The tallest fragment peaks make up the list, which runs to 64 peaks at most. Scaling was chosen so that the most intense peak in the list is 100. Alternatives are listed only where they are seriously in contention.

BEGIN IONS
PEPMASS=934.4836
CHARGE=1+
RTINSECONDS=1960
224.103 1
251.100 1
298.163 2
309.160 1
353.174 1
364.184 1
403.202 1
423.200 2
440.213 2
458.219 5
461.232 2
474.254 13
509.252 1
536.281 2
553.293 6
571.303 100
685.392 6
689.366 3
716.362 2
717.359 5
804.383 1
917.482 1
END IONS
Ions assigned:
* 251.100 = b2
* 364.184 = b3
* 440.213 = int PGVGE
* 461.232 = b4
* 474.254 = y5
* 553.293 = y6-18
* 571.303 = y6
Possible sequences:
1) SYLPGVGEL - 55%
2) SYIPLVEN - 35%
More than one sequence is compatible with the scan.
Measured neutral mass: 933.476 Da

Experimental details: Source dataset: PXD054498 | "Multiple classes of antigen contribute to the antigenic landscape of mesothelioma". Sample origin: Homo sapiens. Experimental condition: material: pleural effusion cells; clinical group: epithelioid malignant pleural mesothelioma; extract: HLA class I peptides (W6/32 immunoprecipitation). Peptides analyzed as is, no protease digest. Data acquired on Bruker Daltonics timsTOF series.